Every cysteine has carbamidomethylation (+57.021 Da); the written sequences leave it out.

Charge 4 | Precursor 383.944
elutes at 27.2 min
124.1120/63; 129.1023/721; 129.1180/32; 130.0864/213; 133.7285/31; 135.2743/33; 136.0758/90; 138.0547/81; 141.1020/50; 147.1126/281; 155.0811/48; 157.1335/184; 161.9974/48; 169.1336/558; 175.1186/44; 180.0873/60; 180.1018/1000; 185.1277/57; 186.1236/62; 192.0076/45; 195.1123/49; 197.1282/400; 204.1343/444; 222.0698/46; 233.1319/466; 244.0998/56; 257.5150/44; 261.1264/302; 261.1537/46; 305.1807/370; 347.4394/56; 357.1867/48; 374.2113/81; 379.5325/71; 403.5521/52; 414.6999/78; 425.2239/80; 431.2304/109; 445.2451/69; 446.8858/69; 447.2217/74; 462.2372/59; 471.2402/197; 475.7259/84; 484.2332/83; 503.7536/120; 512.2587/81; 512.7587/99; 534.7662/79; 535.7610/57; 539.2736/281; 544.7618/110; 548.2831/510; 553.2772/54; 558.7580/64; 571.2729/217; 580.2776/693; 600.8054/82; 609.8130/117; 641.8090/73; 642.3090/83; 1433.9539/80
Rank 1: IM(ox)IAM(ox)LDRDHTGK
Confidence in the match: near certain, 99%
Modified residues: oxidation on M2 and oxidation on M5; Monoisotopic mass: 1531.7487 Da; Backbone bonds with an ion: 9 of 12; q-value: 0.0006; Protein match: Grancalcin (GCA, P28676); Position in protein: 96-108; Observed mass: 1531.747 Da
Fragment assignments:
- y1-H2O, 129.1023
- y1-NH3, 130.0864
- y1, 147.1126
- y2-H2O, 186.1236
- b2-CH4SO, 197.1282
- y2, 204.1343
- a2, 233.1319
- b2, 261.1264
- y3, 305.1807
- y6^2, 357.1867
- b3, 374.2113
- y7^2, 414.6999
- b4, 445.2451
- y8-H2O^2, 462.2372
- y8^2, 471.2402
- y9-CH4SO^2, 512.7587
- y9-H2O^2, 535.7610
- y9^2, 544.7618
- y10-H2O^2, 571.2729
- y10^2, 580.2776

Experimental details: Organisms in this study: Homo sapiens and Mus musculus. Experimental condition: material: cerebrospinal fluid extracellular vesicles; extract: phosphatidylserine affinity capture (MagCapture), in-gel digestion. Proteolysis was carried out with trypsin. Recorded with HCD fragmentation (instrument: Q Exactive HF).